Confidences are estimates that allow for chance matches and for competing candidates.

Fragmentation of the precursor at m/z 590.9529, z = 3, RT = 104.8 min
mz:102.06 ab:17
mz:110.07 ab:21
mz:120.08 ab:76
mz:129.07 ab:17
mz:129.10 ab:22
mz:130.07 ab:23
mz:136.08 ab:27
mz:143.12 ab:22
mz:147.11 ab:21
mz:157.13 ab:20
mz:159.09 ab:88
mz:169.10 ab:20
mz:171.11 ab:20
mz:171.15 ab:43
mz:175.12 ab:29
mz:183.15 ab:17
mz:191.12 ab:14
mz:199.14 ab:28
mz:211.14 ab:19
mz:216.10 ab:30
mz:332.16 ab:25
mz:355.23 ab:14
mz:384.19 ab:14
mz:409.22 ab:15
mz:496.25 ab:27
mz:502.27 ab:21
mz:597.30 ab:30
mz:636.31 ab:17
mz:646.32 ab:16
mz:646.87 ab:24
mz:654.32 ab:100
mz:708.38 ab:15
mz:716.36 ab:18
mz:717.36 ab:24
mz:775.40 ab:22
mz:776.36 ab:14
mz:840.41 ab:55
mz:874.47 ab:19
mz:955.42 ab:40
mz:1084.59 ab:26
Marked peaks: y(1) +R at 175.12, y(3) +SF at 409.22, y(4) +S at 496.25, y(5) +T at 597.30, y(6) +G at 654.32, y(8) +DW at 955.42, b(2) +TN at 216.10, b(4) +PA at 384.19, b(6) +YV at 646.32, b(7) +A at 717.36, y(6)-H2O at 636.31, internal VA-CO at 143.12, internal PA at 169.10, internal VA at 171.11, internal PAY at 332.16, internal PAYVA at 502.27, imm. F at 120.08, imm. Y at 136.08, imm. W at 159.09
Best candidate: TNPAYVAVDWGTSSFR
Reliability: 99%
Mods: none | Chemical formula: C80H115N21O25 | Cleavages seen: 10 of 15 | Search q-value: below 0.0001 | Neutral mass: 1769.837 Da | Residues whose order the peaks leave open: T1-N2, P3-A4, Y5-V6, D9-W10, S14-F15

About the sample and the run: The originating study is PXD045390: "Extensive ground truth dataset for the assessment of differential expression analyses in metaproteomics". Protein digestion was performed with trypsin. Setup: Orbitrap Exploris 480, HCD.